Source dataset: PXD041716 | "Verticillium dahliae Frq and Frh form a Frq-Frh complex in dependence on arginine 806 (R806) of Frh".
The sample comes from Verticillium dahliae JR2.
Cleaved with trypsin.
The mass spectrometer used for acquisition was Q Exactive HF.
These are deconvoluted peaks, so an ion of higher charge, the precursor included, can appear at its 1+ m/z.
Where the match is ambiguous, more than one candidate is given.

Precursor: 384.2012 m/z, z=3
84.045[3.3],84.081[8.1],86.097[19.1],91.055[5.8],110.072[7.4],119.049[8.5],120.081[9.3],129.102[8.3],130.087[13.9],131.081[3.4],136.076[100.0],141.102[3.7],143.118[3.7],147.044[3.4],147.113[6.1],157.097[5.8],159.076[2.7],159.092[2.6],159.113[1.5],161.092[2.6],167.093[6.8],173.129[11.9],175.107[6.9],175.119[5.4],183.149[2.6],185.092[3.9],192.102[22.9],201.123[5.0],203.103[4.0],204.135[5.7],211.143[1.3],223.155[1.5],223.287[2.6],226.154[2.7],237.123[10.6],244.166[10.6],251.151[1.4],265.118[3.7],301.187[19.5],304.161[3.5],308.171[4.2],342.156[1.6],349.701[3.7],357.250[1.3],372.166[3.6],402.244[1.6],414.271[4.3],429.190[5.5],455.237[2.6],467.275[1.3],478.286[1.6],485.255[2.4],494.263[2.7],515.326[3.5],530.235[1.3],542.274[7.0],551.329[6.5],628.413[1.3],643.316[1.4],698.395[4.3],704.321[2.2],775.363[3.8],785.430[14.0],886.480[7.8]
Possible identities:
1. YTTSFH[Carbamidomethyl]LPK [70%]
Measured neutral mass: 1149.582 Da
Peak annotations:
136.076 imm(Y)
86.097 imm(L/I)
785.430 y6
130.087 y1-NH3
244.166 y2
237.123 a2
120.081 imm(F)
129.102 y1-H2O
84.081 imm(K-NH3)
886.480 y7
110.072 imm(H)
542.274 internal-SFH[Carbamidomethyl]L
175.107 internal-TT-CO
551.329 y4
147.113 y1
429.190 internal-SFH[Carbamidomethyl]
698.395 y5
308.171 internal-H[Carbamidomethyl]L
203.103 internal-TT
185.092 internal-TT-H2O
349.701 y5(2+)
265.118 b2
226.154 y2-H2O
494.263 y8(2+)
455.237 internal-FH[Carbamidomethyl]L
183.149 internal-LP-CO
485.255 y8-H2O(2+)
342.156 internal-FH[Carbamidomethyl]
211.143 internal-LP
530.235 internal-TSFH[Carbamidomethyl]
357.250 y3